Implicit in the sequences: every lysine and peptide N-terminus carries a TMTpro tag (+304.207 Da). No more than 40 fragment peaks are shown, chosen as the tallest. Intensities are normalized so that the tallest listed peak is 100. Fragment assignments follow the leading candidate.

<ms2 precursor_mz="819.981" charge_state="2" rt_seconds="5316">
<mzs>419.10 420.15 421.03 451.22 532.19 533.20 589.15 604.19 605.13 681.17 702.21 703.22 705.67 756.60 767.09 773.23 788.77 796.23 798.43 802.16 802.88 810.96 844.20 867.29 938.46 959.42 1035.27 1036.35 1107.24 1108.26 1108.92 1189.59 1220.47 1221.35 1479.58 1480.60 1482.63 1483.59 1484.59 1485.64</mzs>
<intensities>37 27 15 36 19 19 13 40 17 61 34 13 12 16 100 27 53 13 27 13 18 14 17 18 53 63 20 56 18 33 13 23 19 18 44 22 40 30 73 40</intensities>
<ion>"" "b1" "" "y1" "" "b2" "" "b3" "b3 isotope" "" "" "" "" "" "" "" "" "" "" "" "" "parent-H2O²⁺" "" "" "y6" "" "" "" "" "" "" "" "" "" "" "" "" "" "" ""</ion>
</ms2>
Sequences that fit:
1) DIAPEGSTLK (confidence 0.90)
Modified residues: only the fixed ones
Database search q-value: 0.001
Precursor neutral mass: 1637.947 Da

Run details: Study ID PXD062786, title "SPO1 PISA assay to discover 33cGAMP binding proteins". Sample origin: Bacillus phage SPO1. Sample conditions: material: phage-infected cell lysate; extract: soluble protein after heat treatment (PISA); multiplexed conditions: buffer control, 3′3′-cGAMP 200 µM, 3′3′-cGG 200 µM; heat gradient 48–58 °C. Protein cleavage by trypsin. The mass spectrometer used was Orbitrap Eclipse, with CID as the fragmentation method. Expect fragment mass errors of up to 0.5 m/z.